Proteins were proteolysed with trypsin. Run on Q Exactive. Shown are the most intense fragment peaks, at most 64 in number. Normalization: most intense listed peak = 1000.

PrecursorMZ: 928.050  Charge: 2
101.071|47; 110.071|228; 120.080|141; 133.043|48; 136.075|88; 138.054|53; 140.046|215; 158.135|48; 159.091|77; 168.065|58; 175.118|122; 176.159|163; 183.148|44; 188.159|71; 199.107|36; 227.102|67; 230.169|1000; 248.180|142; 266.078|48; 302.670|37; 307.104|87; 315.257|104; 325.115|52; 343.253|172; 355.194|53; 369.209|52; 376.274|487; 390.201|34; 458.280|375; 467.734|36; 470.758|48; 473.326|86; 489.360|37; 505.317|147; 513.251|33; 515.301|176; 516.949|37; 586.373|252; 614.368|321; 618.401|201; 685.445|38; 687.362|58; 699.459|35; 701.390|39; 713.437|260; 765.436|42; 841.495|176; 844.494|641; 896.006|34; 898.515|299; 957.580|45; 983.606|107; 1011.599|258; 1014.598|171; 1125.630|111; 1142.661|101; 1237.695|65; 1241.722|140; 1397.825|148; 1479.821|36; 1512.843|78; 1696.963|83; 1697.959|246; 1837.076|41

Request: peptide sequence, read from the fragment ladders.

A neutral mass of 1854.085 Da follows from the precursor at m/z 928.050 with charge 2+.

y-ion series, C-terminus onward, starting at 19.018 (water plus a proton):
y1 376.274: +357.256 = K(+229.16)
y2 505.317: +129.043 = E
y3 618.401: +113.084 = L/I
y5 844.494: +226.093 = a mass that would fit E + P
y6 957.580: +113.086 = L/I
y7 1014.598: +57.018 = G
y8 1142.661: +128.063 = Q
y9 1241.722: +99.061 = V
y 1397.825: +156.103 = a mass that would fit R, or G + V
y 1512.843: +115.018 = D
From the last y ion to the intact peptide (MH+): 342.25 = L/I with the terminal +229.16

b series, read from the N-terminus, starting from a proton (1.007):
b1 343.253: +342.246 = L/I with the terminal +229.16
b2 458.280: +115.027 = D
b3 515.301: +57.021 = G
b4 614.368: +99.067 = V
b5 713.437: +99.069 = V
b6 841.495: +128.058 = Q
b7 898.515: +57.020 = G
b8 1011.599: +113.084 = L/I
b10 1237.695: +226.096 = a mass that would fit E + P
b12 1479.821: +242.126 = a mass that would fit E + L/I
Step from the last b ion to MH+ less water: 357.26 = K(+229.16)

The steps fix (tmt)-LDGVVQGL[gap 226.096]LEK(tmt), where a mass stands for residues that they leave open. L stands for leucine or isoleucine, which have the same mass.

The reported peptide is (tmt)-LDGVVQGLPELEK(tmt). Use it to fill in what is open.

The gap of 226.096 is PE, calculated 226.095.
The whole peptide comes to 1854.087 Da, against 1854.085 measured.

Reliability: almost certain, 99%
Fragment assignments: whole tag 230.169, y5 844.494, y1 376.274, b2 458.280, b4 614.368, b7 898.515, b5 713.437, b8 1011.599, a4 586.373, y3 618.401, b6 841.495, b3 515.301, b1 343.253, y7 1014.598, y11 1397.825, y2 505.317, y9 1241.722, y8-NH3 1125.630, a8 983.606, a1 315.257, y8 1142.661, y12 1512.843, int PE 227.102, b10 1237.695, Q immonium 101.071, y6 957.580, a5 685.445, int PE-CO 199.107, b12 1479.821